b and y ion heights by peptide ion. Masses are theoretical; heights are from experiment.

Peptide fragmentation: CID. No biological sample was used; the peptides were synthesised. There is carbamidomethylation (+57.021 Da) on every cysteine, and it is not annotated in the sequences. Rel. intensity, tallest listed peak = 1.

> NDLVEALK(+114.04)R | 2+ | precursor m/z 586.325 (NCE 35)
175.119;0.04 y1
230.077;0.11 b2
343.161;0.70 b3
415.248;0.02 y6^2
417.257;0.25 y2
442.230;0.29 b4
471.790;0.17 y7^2
499.269;0.01 b8^2
529.304;0.28 y8^2
530.341;0.21 y3
571.272;0.10 b5
601.378;0.32 y4
642.309;0.06 b6
730.421;1.00 y5
755.393;0.08 b7
829.489;0.50 y6
942.573;0.11 y7
997.531;0.11 b8

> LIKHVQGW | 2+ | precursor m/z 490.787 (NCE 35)
205.097;0.08 y1
227.175;0.08 b2
262.119;0.14 y2
355.270;0.02 b3
360.232;0.02 b6^2
377.703;0.09 y6^2
388.742;0.08 b7^2
390.177;0.07 y3
434.245;1.00 y7^2
591.398;0.13 b5
626.305;0.13 y5
719.456;0.18 b6
754.399;0.47 y6
776.478;0.05 b7
867.484;0.02 y7

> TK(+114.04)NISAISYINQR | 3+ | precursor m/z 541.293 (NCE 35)
175.119;0.02 y1
265.656;0.02 y4^2
303.178;0.06 y2
344.193;0.02 b2
347.188;0.11 y5^2
365.198;0.07 b6^2
390.704;0.27 y6^2
417.220;0.67 y3
421.740;0.40 b7^2
447.246;0.20 y7^2
458.236;0.02 b3
465.256;0.48 b8^2
482.764;0.04 y8^2
526.280;0.04 y9^2
530.305;1.00 y4
546.788;0.07 b9^2
571.320;0.05 b4
582.822;0.01 y10^2
603.330;0.51 b10^2
639.844;0.01 y11^2
658.352;0.04 b5
660.351;0.08 b11^2
693.368;0.46 y5
724.381;0.06 b12^2
729.389;0.44 b6
780.400;0.53 y6
842.473;0.20 b7
893.484;0.02 y7
929.505;0.09 b8
1092.568;0.06 b9

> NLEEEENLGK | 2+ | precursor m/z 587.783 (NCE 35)
204.134;0.19 y2
228.134;0.32 b2
317.218;0.05 y3
357.177;0.22 b3
431.261;0.09 y4
474.219;0.06 y8^2
486.219;0.09 b4
530.761;0.18 y9^2
560.304;0.21 y5
615.262;0.03 b5
689.346;0.19 y6
744.305;0.05 b6
818.389;0.53 y7
858.348;0.03 b7
947.432;1.00 y8
971.432;0.08 b8
1028.453;0.02 b9

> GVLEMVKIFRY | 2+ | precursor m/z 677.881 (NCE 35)
270.181;0.08 b3
338.182;0.12 y2
363.719;0.02 y5^2
399.224;0.19 b4
413.253;0.02 y6^2
435.760;0.04 b8^2
478.773;0.15 y7^2
485.251;0.56 y3
509.294;0.09 b9^2
530.264;0.20 b5
543.294;0.28 y8^2
587.344;1.00 b10^2
598.335;0.85 y4
599.836;0.90 y9^2
629.333;0.28 b6
649.370;0.06 y10^2
726.430;0.92 y5
757.428;0.03 b7
825.498;0.65 y6
870.512;0.28 b8
956.539;0.50 y7
1017.580;0.10 b9
1085.581;0.27 y8
1198.665;0.10 y9

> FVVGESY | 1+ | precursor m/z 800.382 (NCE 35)
247.144;0.04 b2
269.113;0.10 y2
346.213;0.08 b3
398.156;0.04 y3
403.234;0.06 b4
455.177;0.14 y4
532.277;0.76 b5
554.246;0.95 y5
619.309;1.00 b6
653.314;0.03 y6

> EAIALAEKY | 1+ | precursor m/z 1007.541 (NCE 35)
310.176;0.08 y2
314.171;0.14 b3
385.208;0.52 b4
439.219;0.15 y3
498.292;0.35 b5
510.256;0.40 y4
569.329;0.58 b6
623.340;0.34 y5
694.377;0.37 y6
698.372;1.00 b7
807.461;0.18 y7
826.467;0.41 b8
878.498;0.11 y8

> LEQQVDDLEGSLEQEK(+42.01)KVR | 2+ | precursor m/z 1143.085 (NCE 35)
371.193;0.03 b3
402.282;0.05 y3
499.251;0.05 b4
572.388;0.18 y4
598.320;0.08 b5
608.338;0.02 y10^2
701.430;0.12 y5
713.346;0.07 b6
729.402;0.06 y12^2
786.915;0.09 y13^2
828.373;0.13 b7
829.489;0.36 y6
844.429;0.05 y14^2
893.963;0.11 y15^2
941.457;0.10 b8
942.447;0.05 b16^2
957.992;0.07 y16^2
958.532;0.32 y7
1022.021;0.22 y17^2
1070.500;0.11 b9
1071.616;0.25 y8
1086.543;0.06 y18^2
1127.521;0.02 b10
1158.648;0.17 y9
1214.554;0.03 b11
1215.669;1.00 y10
1327.638;0.09 b12
1344.712;0.48 y11
1456.680;0.04 b13
1457.796;0.66 y12
1572.823;0.44 y13
1584.739;0.02 b14
1687.850;0.34 y14
1713.781;0.03 b15
1786.918;0.10 y15
1883.887;0.01 b16
1914.977;0.01 y16

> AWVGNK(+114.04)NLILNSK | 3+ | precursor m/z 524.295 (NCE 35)
258.124;0.17 b2
344.224;0.11 y6^2
348.188;0.02 y3
357.192;0.04 b3
414.214;0.01 b4
442.722;0.02 b7^2
461.272;0.16 y4
499.264;0.08 b8^2
528.257;0.02 b5
555.806;0.05 b9^2
574.356;0.17 y5
579.336;0.02 y9^2
607.846;0.32 y10^2
657.380;1.00 y11^2
687.440;0.03 y6
770.394;0.02 b6
801.483;0.01 y7

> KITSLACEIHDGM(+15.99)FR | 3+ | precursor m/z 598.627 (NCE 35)
242.186;0.02 b2
389.669;0.10 y6^2
446.211;0.10 y7^2
508.776;0.02 b9^2
526.244;0.08 y4
543.350;0.03 b5
577.305;0.34 b10^2
590.747;0.04 y9^2
614.387;0.01 b6
626.266;0.13 y10^2
634.819;0.03 b11^2
641.271;0.11 y5
682.808;0.07 y11^2
726.324;0.15 y12^2
736.847;0.01 b13^2
776.848;1.00 y13^2
778.330;0.45 y6
833.390;0.63 y14^2
891.414;0.02 y7
903.460;0.07 b8
1016.544;0.03 b9
1020.457;0.01 y8
1180.487;0.01 y9

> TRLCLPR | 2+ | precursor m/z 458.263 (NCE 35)
175.119;0.22 y1
258.156;0.15 b2
272.172;0.27 y2
273.147;0.03 y4^2
322.681;0.02 b5^2
329.689;0.03 y5^2
371.240;0.07 b3
385.256;0.18 y3
407.739;0.17 y6^2
531.271;0.15 b4
545.286;0.44 y4
644.355;0.73 b5
658.370;1.00 y5
741.408;0.20 b6

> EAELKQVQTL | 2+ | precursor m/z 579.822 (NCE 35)
233.150;0.21 y2
330.130;0.04 b3
361.208;0.10 y3
415.261;0.01 y7^2
443.214;0.05 b4
460.277;0.02 y4
463.751;0.03 b8^2
479.782;0.04 y8^2
514.275;0.16 b9^2
515.301;0.43 y9^2
571.309;1.00 b5
588.335;0.03 y5
699.367;0.03 b6
716.430;0.09 y6
798.436;0.12 b7
829.514;0.05 y7
926.494;0.19 b8
958.557;0.03 y8